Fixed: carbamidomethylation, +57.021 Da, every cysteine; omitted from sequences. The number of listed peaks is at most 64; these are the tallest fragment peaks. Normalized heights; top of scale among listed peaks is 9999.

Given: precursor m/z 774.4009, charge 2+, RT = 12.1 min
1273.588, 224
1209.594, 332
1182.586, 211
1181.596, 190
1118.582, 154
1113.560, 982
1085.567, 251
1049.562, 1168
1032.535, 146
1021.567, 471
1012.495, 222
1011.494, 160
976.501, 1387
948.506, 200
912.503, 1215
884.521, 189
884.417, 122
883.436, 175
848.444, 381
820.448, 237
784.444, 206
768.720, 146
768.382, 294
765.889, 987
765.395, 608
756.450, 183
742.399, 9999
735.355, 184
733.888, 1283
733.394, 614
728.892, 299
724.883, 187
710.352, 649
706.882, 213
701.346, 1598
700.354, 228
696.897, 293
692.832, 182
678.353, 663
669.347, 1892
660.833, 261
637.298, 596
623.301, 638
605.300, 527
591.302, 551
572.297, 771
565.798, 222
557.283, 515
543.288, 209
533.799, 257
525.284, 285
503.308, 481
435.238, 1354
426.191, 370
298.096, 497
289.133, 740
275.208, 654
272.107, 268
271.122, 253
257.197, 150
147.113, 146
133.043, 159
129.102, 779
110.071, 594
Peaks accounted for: 147.113 -> y1 +K | 275.208 -> y2 +K | 435.238 -> y3 +C | 572.297 -> y4 +H | 700.354 -> y5 +Q | 735.355 -> b6 | 848.444 -> b7 +I | 976.501 -> b8 +Q | 1113.560 -> b9 +H | 557.283 -> b9++ | 1273.588 -> b10 +C | 637.298 -> b10++ | 701.346 -> b11++ +K | 129.102 -> y1-H2O | 257.197 -> y2-H2O | 784.444 -> b7-CH4SO | 912.503 -> b8-CH4SO | 1049.562 -> b9-CH4SO | 1209.594 -> b10-CH4SO | 692.832 -> b11-NH3++ | 820.448 -> a7 | 948.506 -> a8 | 1085.567 -> a9 | 742.399 -> precursor-CH4SO++ | 765.395 -> precursor-H2O++ | 765.889 -> precursor-NH3++ | 426.191 -> internal HCK | 110.071 -> imm H | 133.043 -> imm C(cam)
Top hit: RLGM(ox)FNIQHCKK (prob. 99%)
Modified residues: oxidation on M4
Chemical formula: C66H110N22O17S2
Precursor error: +0.8 ppm
Matched intensity: 65%
Backbone bonds with an ion: 6 of 11
Order taken from the database: R1-N6

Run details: The sample is from Homo sapiens. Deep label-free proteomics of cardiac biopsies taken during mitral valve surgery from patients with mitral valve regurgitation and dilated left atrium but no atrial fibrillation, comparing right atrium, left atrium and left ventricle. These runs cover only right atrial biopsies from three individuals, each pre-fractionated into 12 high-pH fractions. The sample: material: right atrium biopsy; clinical group: mitral valve regurgitation; fraction: 7. The proteins were cleaved with trypsin. Tandem mass spectra were obtained on Q Exactive by means of HCD fragmentation.